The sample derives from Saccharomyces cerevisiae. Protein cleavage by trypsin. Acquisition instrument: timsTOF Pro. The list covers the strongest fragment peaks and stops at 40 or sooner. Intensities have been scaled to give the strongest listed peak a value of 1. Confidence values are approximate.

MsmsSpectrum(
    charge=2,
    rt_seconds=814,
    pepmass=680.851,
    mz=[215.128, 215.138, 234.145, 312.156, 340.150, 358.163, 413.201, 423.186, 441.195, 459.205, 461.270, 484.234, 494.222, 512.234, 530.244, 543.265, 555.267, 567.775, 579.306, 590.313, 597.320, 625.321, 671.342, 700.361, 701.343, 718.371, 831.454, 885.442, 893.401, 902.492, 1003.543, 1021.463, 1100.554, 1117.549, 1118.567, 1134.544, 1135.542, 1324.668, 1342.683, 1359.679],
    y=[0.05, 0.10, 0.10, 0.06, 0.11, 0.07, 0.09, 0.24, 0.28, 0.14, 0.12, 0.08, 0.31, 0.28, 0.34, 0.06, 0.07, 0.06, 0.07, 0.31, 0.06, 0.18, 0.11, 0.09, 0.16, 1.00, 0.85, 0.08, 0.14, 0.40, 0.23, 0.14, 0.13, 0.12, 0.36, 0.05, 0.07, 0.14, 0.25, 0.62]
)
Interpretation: ELDTAIQENISK
Confidence: 99%
Next best: nothing close
Modifications: none; Calculated monoisotopic mass: 1359.6882 Da; Intensity explained: 65%; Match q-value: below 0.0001; Source protein: FAS1 domain-containing protein YDR262W (YDR262W, Q12331); Location: 173-184; Species: Saccharomyces cerevisiae; Precursor neutral mass: 1359.687 Da; Order taken from the database: E1-L2, N9-I10, S11-K12
Fragment matches: 215.138 -> a2, 234.145 -> y2, 340.150 -> b3-H2O, 358.163 -> b3, 441.195 -> b4-H2O, 459.205 -> b4, 461.270 -> y4, 512.234 -> b5-H2O, 530.244 -> b5, 590.313 -> y5, 625.321 -> b6-H2O, 700.361 -> y6-H2O, 701.343 -> y6-NH3, 718.371 -> y6, 831.454 -> y7, 902.492 -> y8, 1003.543 -> y9, 1100.554 -> y10-H2O, 1118.567 -> y10